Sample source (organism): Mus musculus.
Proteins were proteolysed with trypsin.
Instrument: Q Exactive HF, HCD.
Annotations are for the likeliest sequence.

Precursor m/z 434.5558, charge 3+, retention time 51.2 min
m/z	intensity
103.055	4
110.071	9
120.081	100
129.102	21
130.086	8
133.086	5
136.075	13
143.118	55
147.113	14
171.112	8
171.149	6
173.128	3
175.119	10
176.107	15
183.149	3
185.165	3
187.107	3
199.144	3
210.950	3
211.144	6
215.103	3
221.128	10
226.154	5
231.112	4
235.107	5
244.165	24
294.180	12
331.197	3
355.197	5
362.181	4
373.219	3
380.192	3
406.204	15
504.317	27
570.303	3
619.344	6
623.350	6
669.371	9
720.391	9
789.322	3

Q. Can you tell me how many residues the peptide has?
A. 11 residues long.

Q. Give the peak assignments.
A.
110.071: imm(H)
120.081: imm(F)
129.102: y1-H2O
130.086: y1-NH3
143.118: a2
147.113: y1
171.112: b2
187.107: y3^2
215.103: int. VD
226.154: y2-H2O
244.165: y2
355.197: y3-H2O
362.181: int. HLE-H2O
380.192: int. HLE
623.350: y5

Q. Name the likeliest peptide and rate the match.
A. GLVDFM[Oxidation]HLEPK
Estimated confidence: very high

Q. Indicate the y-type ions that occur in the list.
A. y1, y2, y3 and y5.

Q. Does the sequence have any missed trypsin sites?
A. Zero.

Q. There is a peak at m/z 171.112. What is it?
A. m/z 171.112 is identified as b2, representing the first 2 residues (GL), charge 1+.